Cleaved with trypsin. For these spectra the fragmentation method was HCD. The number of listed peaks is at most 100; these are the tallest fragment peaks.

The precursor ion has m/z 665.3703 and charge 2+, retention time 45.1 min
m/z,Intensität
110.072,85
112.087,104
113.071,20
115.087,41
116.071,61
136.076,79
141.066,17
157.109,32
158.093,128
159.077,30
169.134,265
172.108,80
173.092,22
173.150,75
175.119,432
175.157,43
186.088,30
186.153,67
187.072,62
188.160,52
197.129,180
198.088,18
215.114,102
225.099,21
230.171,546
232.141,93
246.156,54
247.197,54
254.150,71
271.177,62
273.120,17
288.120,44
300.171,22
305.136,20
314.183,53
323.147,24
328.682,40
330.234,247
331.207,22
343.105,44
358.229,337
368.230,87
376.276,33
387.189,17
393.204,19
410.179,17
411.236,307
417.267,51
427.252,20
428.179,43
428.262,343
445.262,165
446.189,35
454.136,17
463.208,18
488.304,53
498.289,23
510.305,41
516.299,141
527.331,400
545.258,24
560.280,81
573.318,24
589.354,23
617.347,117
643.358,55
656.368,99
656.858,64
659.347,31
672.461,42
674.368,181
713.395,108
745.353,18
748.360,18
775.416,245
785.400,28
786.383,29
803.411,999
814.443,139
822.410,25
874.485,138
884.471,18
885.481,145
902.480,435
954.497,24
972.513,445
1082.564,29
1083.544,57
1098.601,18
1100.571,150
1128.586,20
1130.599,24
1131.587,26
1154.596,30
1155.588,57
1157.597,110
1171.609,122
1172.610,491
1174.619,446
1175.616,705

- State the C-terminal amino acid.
  Arginine, R.

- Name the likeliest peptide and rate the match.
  {"[TMT6plex]-QSATGEVPVGR": "99%"}

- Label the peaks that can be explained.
  112.087 imm R-NH3, 141.066 SA-H2O internal, 157.109 y1-H2O, 158.093 y1-NH3, 159.077 SA internal, 169.134 VP-CO internal, 173.092 AT internal, 175.119 y1, 187.072 GE internal, 197.129 VP internal, 215.114 y2-NH3, 230.171 intact tag, 232.141 y2, 254.150 PVG internal, 288.120 TGE internal, 314.183 y3-NH3, 330.234 a1, 331.207 y3, 358.229 b1, 387.189 TGEV internal, 411.236 y4-NH3, 417.267 a2, 427.252 b2-H2O, 428.262 y4, 445.262 b2, 488.304 a3, 498.289 b3-H2O, 510.305 y5-NH3, 516.299 b3, 527.331 y5, 589.354 a4, 617.347 b4, 656.368 y6, 656.858 parent-NH3 2+, 674.368 b5, 713.395 y7, 775.416 a6, 785.400 b6-H2O, 786.383 b6-NH3, 803.411 b6, 814.443 y8, 874.485 a7, 884.471 b7-H2O, 885.481 y9, 902.480 b7, 954.497 y10-H2O, 972.513 y10, 1098.601 b9

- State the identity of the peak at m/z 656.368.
  You are looking at y6 at m/z 656.368, which corresponds to the last 6 residues (EVPVGR), charge 1+.